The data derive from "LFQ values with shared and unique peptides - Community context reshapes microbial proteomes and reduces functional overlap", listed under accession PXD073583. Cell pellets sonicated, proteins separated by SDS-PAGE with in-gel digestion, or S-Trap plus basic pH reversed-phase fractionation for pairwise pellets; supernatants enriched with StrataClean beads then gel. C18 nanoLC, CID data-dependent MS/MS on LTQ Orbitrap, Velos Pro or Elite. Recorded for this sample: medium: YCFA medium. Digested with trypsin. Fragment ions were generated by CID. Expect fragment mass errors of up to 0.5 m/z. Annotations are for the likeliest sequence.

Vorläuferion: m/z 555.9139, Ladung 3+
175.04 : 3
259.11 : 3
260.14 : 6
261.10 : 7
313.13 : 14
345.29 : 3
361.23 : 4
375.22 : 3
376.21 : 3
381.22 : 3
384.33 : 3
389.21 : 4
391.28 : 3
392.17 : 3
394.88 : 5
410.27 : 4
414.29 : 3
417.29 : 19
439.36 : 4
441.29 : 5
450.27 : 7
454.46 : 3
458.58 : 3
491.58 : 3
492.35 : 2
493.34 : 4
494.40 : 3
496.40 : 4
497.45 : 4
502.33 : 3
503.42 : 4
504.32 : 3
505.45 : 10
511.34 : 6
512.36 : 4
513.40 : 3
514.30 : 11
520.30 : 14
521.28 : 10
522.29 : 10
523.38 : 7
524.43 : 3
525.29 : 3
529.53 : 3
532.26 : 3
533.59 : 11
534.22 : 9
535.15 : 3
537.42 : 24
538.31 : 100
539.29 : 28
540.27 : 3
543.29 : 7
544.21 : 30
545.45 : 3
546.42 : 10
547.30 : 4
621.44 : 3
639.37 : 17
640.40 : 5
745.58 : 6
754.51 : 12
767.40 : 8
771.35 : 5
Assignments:
  389.21 y4
  639.37 y6
  767.40 y7
  754.51 y14++
  771.35 b8
  534.22 y5-H2O
  505.45 b10-H2O++ or y9-NH3++
  535.15 y5-H2O 13C
Proposed sequence: ASSAHEGMQQSYANGK
Match probability: 90%
PTMs: none
Elemental formula: C67H104N22O26S
Precursor mass error: -0.8 ppm
Matched intensity: 13%
Bond coverage: 5 of 15
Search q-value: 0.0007
Protein: 2,3-bisphosphoglycerate-independent phosphoglycerate mutase (gpmI, A0A1M5QFC0)
Location: 214-229
Observed mass: 1664.720 Da